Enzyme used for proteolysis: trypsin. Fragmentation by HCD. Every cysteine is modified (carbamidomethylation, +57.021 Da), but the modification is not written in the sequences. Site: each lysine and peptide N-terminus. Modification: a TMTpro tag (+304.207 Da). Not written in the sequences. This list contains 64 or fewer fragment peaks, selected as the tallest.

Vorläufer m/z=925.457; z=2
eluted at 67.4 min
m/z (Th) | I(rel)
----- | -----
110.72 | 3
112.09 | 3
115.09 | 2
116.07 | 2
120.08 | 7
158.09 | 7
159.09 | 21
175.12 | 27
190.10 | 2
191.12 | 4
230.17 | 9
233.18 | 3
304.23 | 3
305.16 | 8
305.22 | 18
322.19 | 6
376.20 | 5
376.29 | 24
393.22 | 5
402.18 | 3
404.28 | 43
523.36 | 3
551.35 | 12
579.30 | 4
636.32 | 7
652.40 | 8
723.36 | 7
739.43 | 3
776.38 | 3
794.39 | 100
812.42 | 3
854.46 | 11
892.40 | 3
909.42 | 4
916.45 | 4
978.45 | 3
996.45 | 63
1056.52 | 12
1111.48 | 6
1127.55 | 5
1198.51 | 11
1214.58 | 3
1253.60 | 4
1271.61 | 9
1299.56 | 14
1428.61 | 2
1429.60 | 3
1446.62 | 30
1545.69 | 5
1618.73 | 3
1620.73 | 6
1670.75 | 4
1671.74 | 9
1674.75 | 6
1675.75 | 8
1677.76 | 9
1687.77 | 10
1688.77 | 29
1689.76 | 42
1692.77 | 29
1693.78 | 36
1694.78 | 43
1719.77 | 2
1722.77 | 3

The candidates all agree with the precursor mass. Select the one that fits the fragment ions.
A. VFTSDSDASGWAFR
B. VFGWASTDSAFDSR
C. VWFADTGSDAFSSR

Answer: A

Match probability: 0.99
Labelled peaks: 794.39 [y7] | 996.45 [y9] | 404.28 [b1] | 1446.62 [y13] | 175.12 [y1] | 376.29 [a1] | 159.09 [immonium W] | 305.22 [whole tag] | 1299.56 [y12] | 551.35 [b2] | 1056.52 [b7] | 854.46 [b5] | 1198.51 [y11] | 1271.61 [b10] | 652.40 [b3] | 305.16 [y2-NH3] | 120.08 [immonium F] | 158.09 [y1-NH3] | 636.32 [y5] | 723.36 [y6] | 1111.48 [y10] | 322.19 [y2] | 376.20 [y3-NH3] | 393.22 [y3] | 1127.55 [b8] | 909.42 [y8] | 916.45 [parent-H2O 2+] | 579.30 [y4] | 1253.60 [b10-H2O] | 1429.60 [y13-NH3] | 776.38 [y7-H2O] | 402.18 [int ASGW] | 739.43 [b4] | 112.09 [immonium R-NH3] | 892.40 [y8-NH3] | 523.36 [a2] | 1214.58 [b9] | 1428.61 [y13-H2O]